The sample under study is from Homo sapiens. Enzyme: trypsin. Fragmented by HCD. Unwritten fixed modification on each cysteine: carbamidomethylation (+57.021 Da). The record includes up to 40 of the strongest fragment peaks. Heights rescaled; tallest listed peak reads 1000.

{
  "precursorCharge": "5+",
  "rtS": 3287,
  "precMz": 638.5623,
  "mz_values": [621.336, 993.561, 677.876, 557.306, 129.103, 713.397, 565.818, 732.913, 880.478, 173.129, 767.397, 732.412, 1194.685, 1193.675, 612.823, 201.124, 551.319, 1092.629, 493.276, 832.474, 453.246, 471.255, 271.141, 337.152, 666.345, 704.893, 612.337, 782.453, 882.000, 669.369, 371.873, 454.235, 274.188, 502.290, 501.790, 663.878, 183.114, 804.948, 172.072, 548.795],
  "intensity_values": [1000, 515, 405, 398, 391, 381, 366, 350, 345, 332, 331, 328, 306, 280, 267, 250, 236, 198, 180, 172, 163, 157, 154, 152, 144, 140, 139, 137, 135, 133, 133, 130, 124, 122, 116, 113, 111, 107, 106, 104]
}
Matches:
- LKNVDRSTAQQLAVTVGNVTVIITDFKEK via the M+1 peak | fairly high
Modifications: none
Calculated monoisotopic mass: 3186.7612 Da
Bond coverage: 14 of 28
Fragment assignments: y1-H2O = 129.103, int GN = 172.072, int VT-CO = 173.129, int VT-H2O = 183.114, int VT = 201.124, int VGN = 271.141, b10+++ = 371.873, b9++ = 493.276, b10-NH3++ = 548.795, y4 = 551.319, b10++ = 557.306, b11-H2O++ = 612.337, b11-NH3++ = 612.823, b11++ = 621.336, y5 = 666.345, b12-NH3++ = 669.369, b12++ = 677.876, b13-NH3++ = 704.893, b13++ = 713.397, y13++ = 732.412, y13++ 13C = 732.913, y6 = 767.397, b15-NH3++ = 804.948, y15++ = 832.474, y7 = 880.478, y16++ = 882.000, y8 = 993.561, y9 = 1092.629, y10 = 1193.675, y10 13C = 1194.685